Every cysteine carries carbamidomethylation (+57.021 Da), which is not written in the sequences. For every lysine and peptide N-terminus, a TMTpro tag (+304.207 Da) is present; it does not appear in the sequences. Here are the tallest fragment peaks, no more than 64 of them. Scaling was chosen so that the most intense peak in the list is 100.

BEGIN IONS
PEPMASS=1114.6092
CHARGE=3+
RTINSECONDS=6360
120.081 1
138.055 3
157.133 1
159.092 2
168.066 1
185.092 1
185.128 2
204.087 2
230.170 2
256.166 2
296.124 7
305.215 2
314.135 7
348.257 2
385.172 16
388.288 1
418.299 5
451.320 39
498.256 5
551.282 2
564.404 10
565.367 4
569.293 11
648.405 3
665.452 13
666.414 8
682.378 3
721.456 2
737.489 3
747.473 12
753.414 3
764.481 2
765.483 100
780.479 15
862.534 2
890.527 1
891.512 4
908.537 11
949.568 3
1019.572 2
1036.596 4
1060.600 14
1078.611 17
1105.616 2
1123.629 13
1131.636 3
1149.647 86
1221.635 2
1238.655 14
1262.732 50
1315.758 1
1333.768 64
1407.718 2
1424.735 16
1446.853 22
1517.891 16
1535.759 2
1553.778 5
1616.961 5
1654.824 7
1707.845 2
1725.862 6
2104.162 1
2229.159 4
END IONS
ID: LFTVPSEALAIAVATEWDSQQDTIK, 99%
Mods: only the fixed ones; Calculated monoisotopic mass: 3340.8052 Da; Error: +0.2 ppm; Bonds covered: 24 of 24; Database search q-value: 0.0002; Protein match: ATP synthase mitochondrial F1 complex assembly factor 2 (Atpaf2, A0ABK0LH14); Measured neutral mass: 3340.806 Da; Order taken from the database: none
Ions assigned: 120.081 -> imm. F, 157.133 -> internal AL-CO, 159.092 -> imm. W, 185.092 -> internal PS, 185.128 -> internal AL, 256.166 -> internal ALA, 296.124 -> internal PSE-H2O, 305.215 -> intact tag, 314.135 -> internal PSE, 385.172 -> internal PSEA, 418.299 -> b1, 451.320 -> y1, 498.256 -> internal PSEAL, 564.404 -> y2, 565.367 -> b2, 569.293 -> internal PSEALA, 648.405 -> b3-H2O, 665.452 -> y3, 666.414 -> b3, 737.489 -> a4, 747.473 -> b4-H2O, 765.483 -> b4, 780.479 -> y4, 862.534 -> b5, 890.527 -> y5-H2O, 891.512 -> y5-NH3, 908.537 -> y5, 949.568 -> b6, 1019.572 -> y6-NH3, 1036.596 -> y6, 1060.600 -> b7-H2O, 1078.611 -> b7, 1105.616 -> y7-H2O, 1123.629 -> y7, 1131.636 -> b8-H2O, 1149.647 -> b8, 1221.635 -> y8-NH3, 1238.655 -> y8, 1262.732 -> b9, 1315.758 -> b10-H2O, 1333.768 -> b10, 1407.718 -> y9-NH3, 1424.735 -> y9, 1446.853 -> b11, 1517.891 -> b12, 1535.759 -> y10-H2O, 1553.778 -> y10, 1616.961 -> b13, 1654.824 -> y11, 1707.845 -> y12-H2O, 1725.862 -> y12, 2104.162 -> b17

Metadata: Species of origin: Rattus norvegicus. Conditions of this sample: material: hippocampus; time: aged (70 weeks old at start); tmt mix: ethanol gavage and water gavage rats; fraction: 9. Peptides were produced with trypsin as the protease. The mass spectrometer used for acquisition was Q Exactive HF.